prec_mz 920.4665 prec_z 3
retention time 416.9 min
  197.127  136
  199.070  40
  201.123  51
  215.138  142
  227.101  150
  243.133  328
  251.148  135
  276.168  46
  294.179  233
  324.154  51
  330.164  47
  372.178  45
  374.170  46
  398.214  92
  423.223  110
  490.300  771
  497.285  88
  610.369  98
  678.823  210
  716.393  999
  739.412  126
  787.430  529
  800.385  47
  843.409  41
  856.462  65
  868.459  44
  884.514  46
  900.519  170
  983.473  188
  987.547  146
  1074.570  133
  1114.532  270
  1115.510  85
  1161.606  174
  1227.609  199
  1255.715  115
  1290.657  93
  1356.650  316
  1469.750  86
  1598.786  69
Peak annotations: 294.18 [y2+]; 197.13 [y3++]; 490.30 [y4+]; 716.39 [y6+]; 787.43 [y7+]; 900.52 [y8+]; 987.55 [y9+]; 1074.57 [y10+]; 1161.61 [y11+]; 1290.66 [y12+]; 251.15 [b2+]; 398.21 [b3+]; 497.29 [b4+]; 610.37 [b5+]; 739.41 [b6+]; 868.46 [b7+]; 983.47 [b8+]; 1114.53 [b9+]; 1227.61 [b10+]; 1356.65 [b11+]; 678.82 [b11++]; 1469.75 [b12+]; 1598.79 [b13+]; 843.41 [b14++]; 276.17 [y2-H2O+]; 201.12 [internal SL]; 215.14 [internal LE-CO]; 227.10 [internal PE]; 243.13 [internal LE]; 324.15 [internal PEP]; 330.16 [internal IES]; 374.17 [internal MLE]; 423.22 [internal PEPV]
Interpretation: LHFVLEEDMLEIESSSLAPEPVFK
Probability correct: 99%
Precursor mass error: +0.0 ppm
Share of listed intensity explained: 93%
Bonds covered: 20 of 23
Stretches of unproven order: L1-H2, P19-E20, F23-K24

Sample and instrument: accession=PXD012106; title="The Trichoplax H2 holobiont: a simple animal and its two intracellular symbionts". Organism: Trichoplax sp. H2. Experimental condition: material: whole animals. Digested with trypsin. Fragmentation was carried out by HCD, with Q Exactive as the instrument.